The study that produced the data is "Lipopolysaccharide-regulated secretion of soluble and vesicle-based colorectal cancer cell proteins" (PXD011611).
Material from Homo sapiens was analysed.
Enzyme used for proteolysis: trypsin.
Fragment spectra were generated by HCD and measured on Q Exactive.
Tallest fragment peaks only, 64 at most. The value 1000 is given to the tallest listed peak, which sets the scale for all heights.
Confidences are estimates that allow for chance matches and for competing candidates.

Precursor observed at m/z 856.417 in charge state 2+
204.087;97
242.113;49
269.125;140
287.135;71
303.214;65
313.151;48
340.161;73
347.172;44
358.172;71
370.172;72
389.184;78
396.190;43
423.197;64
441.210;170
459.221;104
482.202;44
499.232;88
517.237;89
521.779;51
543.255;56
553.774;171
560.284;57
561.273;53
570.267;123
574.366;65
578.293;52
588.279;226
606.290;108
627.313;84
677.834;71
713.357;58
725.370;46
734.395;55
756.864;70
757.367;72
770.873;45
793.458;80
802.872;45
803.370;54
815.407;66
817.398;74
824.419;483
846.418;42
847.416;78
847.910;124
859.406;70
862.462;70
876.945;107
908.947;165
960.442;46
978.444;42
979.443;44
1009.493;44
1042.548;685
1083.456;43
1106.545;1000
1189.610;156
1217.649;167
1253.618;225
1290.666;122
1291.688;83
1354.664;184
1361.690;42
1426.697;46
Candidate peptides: {"AGASATFPM[Oxidation]QC[Carbamidomethyl]SALRK": "confident, 99%"}
Molecular formula: C71H118N22O23S2
Calculated mass: 1710.8182 Da
Explained intensity: 69%
Bond coverage: 10 of 15
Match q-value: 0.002
Measured neutral mass: 1710.819 Da
Specificity: one end was not made by the enzyme
Order taken from the database: A1-A3, S12-L14, R15-K16
Ion assignments: b4-H2O+ = 269.125; b4+ = 287.135; y2+ = 303.214; b5-H2O+ = 340.161; b5+ = 358.172; b6-H2O+ = 441.210; b6+ = 459.221; y9-CH4SO++ = 521.779; y9++ = 553.774; y5+ = 574.366; a7+ = 578.293; b7-H2O+ = 588.279; b7+ = 606.290; y10++ = 627.313; y11++ = 677.834; y12++ = 713.357; y6+ = 734.395; y13++ = 756.864; y13++ 13C = 757.367; p-CH4SO++ = 824.419; p-H2O++ = 847.416; p-NH3++ = 847.910; y7+ = 862.462; b10+ = 978.444; b10+ 13C = 979.443; y8+ = 1009.493; y9-CH4SO+ = 1042.548; y9+ = 1106.545; y10-CH4SO+ = 1189.610; y10+ = 1253.618; y11-CH4SO+ = 1290.666; y11+ = 1354.664